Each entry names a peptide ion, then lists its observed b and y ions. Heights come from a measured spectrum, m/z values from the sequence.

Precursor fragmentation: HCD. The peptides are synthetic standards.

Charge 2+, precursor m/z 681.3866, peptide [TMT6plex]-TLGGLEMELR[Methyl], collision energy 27
189.135: 33 (y1+);
302.219: 100 (y2+);
331.218: 23 (b1+);
444.302: 16 (b2+);
501.323: 6 (b3+);
558.345: 3 (b4+);
562.302: 14 (y4+);
671.429: 8 (b5+);
691.344: 3 (y5+);
800.472: 19 (b6+);
804.428: 2 (y6+);
861.450: 4 (y7+);
918.471: 11 (y8+);
931.512: 7 (b7+);
1031.555: 10 (y9+);
1060.555: 35 (b8+);
1173.639: 12 (b9+)

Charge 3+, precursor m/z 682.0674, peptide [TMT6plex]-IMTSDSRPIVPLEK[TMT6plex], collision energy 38
343.254: 37 (b1+);
358.231: 7 (y4++);
376.276: 36 (y1+);
407.765: 1 (y5++);
474.295: 15 (b2+);
505.318: 14 (y2+);
510.771: 19 (b7++);
512.834: 1 (y7++);
575.342: 9 (b3+);
590.884: 2 (y8++);
615.839: 4 (b9++);
618.402: 14 (y3+);
634.400: 100 (y9++);
662.374: 7 (b4+);
665.374: 4 (b10++);
715.455: 64 (y4+);
735.430: 1 (y11++);
770.442: 1 (b12++);
777.401: 55 (b5+);
785.954: 5 (y12++);
814.524: 9 (y5+);
834.963: 2 (b13++);
851.474: 9 (y13++);
864.433: 4 (b6+);
927.608: 1 (y6+);
1024.660: 15 (y7+);
1329.740: 2 (b10+)

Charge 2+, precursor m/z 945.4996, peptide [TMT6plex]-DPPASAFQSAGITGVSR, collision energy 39
175.119: 8 (y1+);
262.151: 2 (y2+);
345.197: 100 (b1+);
418.241: 3 (y4+);
442.250: 9 (b2+);
519.289: 5 (y5+);
610.340: 3 (b4+);
689.394: 6 (y7+);
697.372: 5 (b5+);
724.878: 3 (y15++);
760.431: 5 (y8+);
768.409: 9 (b6+);
773.405: 20 (y16++);
847.463: 10 (y9+);
915.477: 5 (b7+);
975.522: 9 (y10+);
1043.536: 2 (b8+);
1122.590: 8 (y11+);
1130.568: 3 (b9+);
1193.627: 5 (y12+);
1258.627: 2 (b11+);
1280.659: 10 (y13+);
1351.696: 9 (y14+);
1448.749: 10 (y15+);
1545.802: 55 (y16+)

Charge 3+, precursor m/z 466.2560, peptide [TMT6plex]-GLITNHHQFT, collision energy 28
120.066: 30 (y1+);
267.134: 19 (y2+);
287.192: 8 (b1+);
400.276: 65 (b2+);
433.258: 19 (b6++);
501.788: 78 (b7++);
513.360: 45 (b3+);
532.251: 6 (y4+);
565.817: 100 (b8++);
614.407: 12 (b4+);
639.351: 10 (b9++);
669.310: 3 (y5+);
728.450: 23 (b5+);
783.353: 5 (y6+);
865.509: 61 (b6+);
884.401: 5 (y7+)

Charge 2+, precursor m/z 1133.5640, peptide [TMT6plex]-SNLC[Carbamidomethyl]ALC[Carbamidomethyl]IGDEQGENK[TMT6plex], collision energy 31
317.202: 14 (b1+);
376.276: 30 (y1+);
431.245: 28 (b2+);
490.319: 46 (y2+);
544.329: 39 (b3+);
619.361: 12 (y3+);
676.383: 48 (y4+);
704.360: 41 (b4+);
775.397: 52 (b5+);
804.441: 30 (y5+);
888.481: 81 (b6+);
933.484: 91 (y6+);
1048.512: 75 (y7+);
1105.532: 100 (y8+);
1161.596: 59 (b8+);
1218.617: 46 (y9+);
1333.644: 75 (b10+);
1378.647: 61 (y10+);
1462.687: 22 (b11+);
1491.731: 32 (y11+);
1562.768: 26 (y12+);
1590.745: 12 (b12+);
1776.809: 18 (b14+);
1835.883: 5 (y14+);
1890.852: 8 (b15+)

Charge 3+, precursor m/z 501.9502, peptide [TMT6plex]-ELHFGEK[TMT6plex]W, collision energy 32
205.097: 14 (y1+);
305.182: 74 (b3++);
346.202: 6 (y3++);
359.213: 27 (b1+);
378.716: 11 (b4++);
407.226: 23 (b5++);
448.247: 7 (y5++);
471.748: 29 (b6++);
472.297: 100 (b2+);
516.777: 5 (y6++);
562.355: 47 (y2+);
573.319: 6 (y7++);
609.356: 89 (b3+);
650.377: 3 (b7++);
691.398: 34 (y3+);
748.419: 99 (y4+);
756.424: 2 (b4+);
895.488: 39 (y5+);
942.488: 2 (b6+)

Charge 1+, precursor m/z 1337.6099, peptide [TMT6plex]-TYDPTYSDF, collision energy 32
331.218: 10 (b1+);
494.281: 9 (b2+);
609.308: 100 (b3+);
706.361: 2 (b4+);
729.309: 3 (y6+);
807.409: 8 (b5+);
970.472: 6 (b6+);
1057.504: 3 (b7+);
1172.531: 11 (b8+)

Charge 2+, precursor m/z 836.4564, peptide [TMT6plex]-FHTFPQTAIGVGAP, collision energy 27
116.071: 9 (y1+);
187.108: 5 (y2+);
244.129: 3 (y3+);
343.198: 3 (y4+);
514.298: 6 (b2+);
544.790: 24 (b7++);
580.309: 73 (b8++);
615.345: 9 (b3+);
636.851: 48 (b9++);
665.361: 100 (b10++);
714.896: 26 (b11++);
743.406: 63 (b12++);
762.414: 46 (b4+);
778.925: 23 (b13++);
987.525: 7 (b6+);
1088.573: 4 (b7+);
1159.610: 12 (b8+);
1272.694: 8 (b9+);
1329.715: 4 (b10+)

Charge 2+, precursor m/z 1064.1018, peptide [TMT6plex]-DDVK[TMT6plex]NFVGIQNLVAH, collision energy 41
156.077: 100 (y1+);
227.114: 46 (y2+);
326.182: 7 (y3+);
345.197: 17 (b1+);
439.266: 2 (y4+);
460.224: 47 (b2+);
553.309: 1 (y5+);
559.292: 12 (b3+);
638.869: 41 (b7++);
667.379: 91 (b8++);
723.922: 35 (b9++);
787.951: 35 (b10++);
844.972: 39 (b11++);
901.514: 3 (b12++);
916.550: 12 (b4+);
1030.593: 20 (b5+);
1177.662: 15 (b6+);
1276.730: 8 (b7+);
1333.752: 13 (b8+);
1446.836: 4 (b9+);
1574.894: 1 (b10+);
1688.937: 2 (b11+)

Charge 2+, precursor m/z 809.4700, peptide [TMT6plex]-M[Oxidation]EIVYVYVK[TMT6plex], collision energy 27
376.276: 100 (y1+);
377.206: 33 (b1+);
475.344: 43 (y2+);
506.248: 40 (b2+);
619.332: 52 (b3+);
638.407: 84 (y3+);
718.401: 58 (b4+);
737.476: 51 (y4+);
881.464: 25 (b5+);
900.539: 74 (y5+);
980.532: 33 (b6+);
999.608: 49 (y6+);
1112.692: 23 (y7+);
1143.596: 18 (b7+);
1241.734: 20 (y8+);
1242.664: 17 (b8+)

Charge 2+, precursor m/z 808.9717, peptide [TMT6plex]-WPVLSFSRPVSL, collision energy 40
132.102: 3 (y1+);
219.134: 7 (y2+);
415.255: 21 (y4+);
416.250: 100 (b1+);
513.302: 5 (b2+);
571.356: 4 (y5+);
601.848: 8 (b8++);
612.371: 21 (b3+);
650.374: 2 (b9++);
658.388: 5 (y6+);
725.455: 15 (b4+);
743.424: 3 (b11++);
805.457: 7 (y7+);
812.487: 15 (b5+);
892.489: 19 (y8+);
959.555: 3 (b6+);
1005.573: 15 (y9+);
1046.587: 4 (b7+);
1104.641: 9 (y10+);
1201.694: 87 (y11+);
1202.688: 35 (b8+)

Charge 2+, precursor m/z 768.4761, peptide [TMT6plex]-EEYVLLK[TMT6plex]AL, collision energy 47
359.213: 52 (b1+);
488.255: 100 (b2+);
560.397: 18 (y3+);
651.319: 95 (b3+);
667.410: 3 (b7++);
673.481: 12 (y4+);
750.387: 62 (b4+);
786.565: 5 (y5+);
863.471: 30 (b5+);
885.633: 2 (y6+);
976.555: 6 (b6+);
1048.697: 1 (y7+)